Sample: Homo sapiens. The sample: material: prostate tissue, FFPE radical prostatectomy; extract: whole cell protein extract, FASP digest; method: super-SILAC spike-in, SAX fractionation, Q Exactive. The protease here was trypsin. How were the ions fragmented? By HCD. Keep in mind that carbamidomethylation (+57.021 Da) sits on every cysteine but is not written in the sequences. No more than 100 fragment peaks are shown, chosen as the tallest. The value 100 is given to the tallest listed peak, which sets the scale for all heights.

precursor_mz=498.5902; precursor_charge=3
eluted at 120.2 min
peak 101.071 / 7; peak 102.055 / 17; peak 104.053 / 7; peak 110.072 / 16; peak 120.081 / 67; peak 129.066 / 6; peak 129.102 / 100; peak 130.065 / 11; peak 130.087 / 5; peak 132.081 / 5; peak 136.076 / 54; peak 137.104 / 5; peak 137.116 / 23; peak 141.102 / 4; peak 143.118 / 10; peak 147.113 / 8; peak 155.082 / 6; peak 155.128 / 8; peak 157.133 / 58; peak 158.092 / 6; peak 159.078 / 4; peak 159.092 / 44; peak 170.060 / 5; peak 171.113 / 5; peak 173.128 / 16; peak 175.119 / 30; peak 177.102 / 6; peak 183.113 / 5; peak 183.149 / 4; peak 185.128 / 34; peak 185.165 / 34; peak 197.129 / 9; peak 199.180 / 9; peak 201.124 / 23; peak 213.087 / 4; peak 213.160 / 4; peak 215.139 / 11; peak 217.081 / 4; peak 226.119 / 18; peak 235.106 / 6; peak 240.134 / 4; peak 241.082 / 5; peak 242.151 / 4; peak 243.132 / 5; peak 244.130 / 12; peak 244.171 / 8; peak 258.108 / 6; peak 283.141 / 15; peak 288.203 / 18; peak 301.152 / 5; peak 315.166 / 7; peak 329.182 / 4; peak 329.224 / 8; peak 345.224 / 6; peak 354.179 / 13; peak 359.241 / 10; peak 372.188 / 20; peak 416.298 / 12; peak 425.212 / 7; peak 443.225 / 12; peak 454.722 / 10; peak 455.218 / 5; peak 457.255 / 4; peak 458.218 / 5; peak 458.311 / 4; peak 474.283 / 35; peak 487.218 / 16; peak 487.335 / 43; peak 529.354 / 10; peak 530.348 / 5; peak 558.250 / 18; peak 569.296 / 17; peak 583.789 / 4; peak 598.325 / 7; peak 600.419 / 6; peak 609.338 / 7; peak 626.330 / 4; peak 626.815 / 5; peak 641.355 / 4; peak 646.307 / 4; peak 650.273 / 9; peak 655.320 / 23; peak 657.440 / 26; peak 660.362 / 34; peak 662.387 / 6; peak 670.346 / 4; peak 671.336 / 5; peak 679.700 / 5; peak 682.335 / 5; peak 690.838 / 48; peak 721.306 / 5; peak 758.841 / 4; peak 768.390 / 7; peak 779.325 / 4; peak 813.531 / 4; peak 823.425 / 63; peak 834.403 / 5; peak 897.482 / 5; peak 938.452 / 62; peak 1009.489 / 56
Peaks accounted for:
m/z 175.119: y1+
m/z 288.203: y2+
m/z 474.283: y3+
m/z 660.362: y4+
m/z 823.425: y5+
m/z 938.452: y6+
m/z 1009.489: y7+
m/z 569.296: y8++
m/z 626.815: y9++
m/z 655.320: y10++
m/z 690.838: y11++
m/z 185.128: b2+
m/z 242.151: b3+
m/z 671.336: b7+
m/z 834.403: b8+
m/z 158.092: y1-NH3+
m/z 457.255: y3-NH3+
m/z 157.133: a2+
m/z 101.071: internal-AG-CO
m/z 129.066: internal-AG
m/z 244.130: internal-DK
m/z 301.152: internal-GDK
m/z 315.166: internal-DKA
m/z 372.188: internal-AGDK
m/z 136.076: immonium Y
m/z 159.092: immonium W
Hits:
1. LAGDKAN(+0.98)YWWLR (confidence 99%)
Error: +1.7 ppm
Explained intensity: 45%
Source protein: Bifunctional purine biosynthesis protein ATIC (ATIC, P31939)
Position in protein: 457-468
Order not shown by the fragments: none